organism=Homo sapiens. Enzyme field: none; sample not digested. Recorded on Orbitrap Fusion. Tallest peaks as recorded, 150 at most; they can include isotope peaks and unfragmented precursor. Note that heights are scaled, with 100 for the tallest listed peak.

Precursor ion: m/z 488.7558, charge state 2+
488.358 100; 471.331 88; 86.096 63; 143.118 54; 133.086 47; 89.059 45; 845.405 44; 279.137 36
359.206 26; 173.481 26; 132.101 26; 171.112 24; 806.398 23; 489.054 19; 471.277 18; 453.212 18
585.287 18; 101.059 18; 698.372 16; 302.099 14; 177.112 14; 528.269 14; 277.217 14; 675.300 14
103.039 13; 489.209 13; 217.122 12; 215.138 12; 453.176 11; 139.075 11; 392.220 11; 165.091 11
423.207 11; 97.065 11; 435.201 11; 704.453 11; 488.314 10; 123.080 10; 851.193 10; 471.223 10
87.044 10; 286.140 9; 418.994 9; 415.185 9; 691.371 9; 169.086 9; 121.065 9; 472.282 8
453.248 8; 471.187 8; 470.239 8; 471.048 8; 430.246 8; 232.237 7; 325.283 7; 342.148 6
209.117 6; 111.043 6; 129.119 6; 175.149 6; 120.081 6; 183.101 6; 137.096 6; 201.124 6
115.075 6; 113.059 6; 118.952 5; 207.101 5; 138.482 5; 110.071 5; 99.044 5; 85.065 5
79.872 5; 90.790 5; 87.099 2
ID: GLDADLIM[Oxidation]L
Chance of being right: 98%
Modified residues: oxidation on M8
Calculated monoisotopic mass: 975.4947 Da
Precursor mass error: +2.4 ppm
Bond coverage: 5 of 8
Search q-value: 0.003
Protein match: 5'-3' exoribonuclease 1 (XRN1, Q8IZH2)
Species: Homo sapiens
Fragment matches: 86.096 is immonium L/I, 87.099 is immonium L/I isotope, 132.101 is y1, 143.118 is a2, 171.112 is b2, 215.138 is y2-CH4SO, 279.137 is y2, 286.140 is b3, 302.099 is int DAD, 392.220 is y3, 415.185 is int LDAD, 585.287 is b6, 691.371 is y6, 698.372 is b7, 806.398 is y7, 845.405 is b8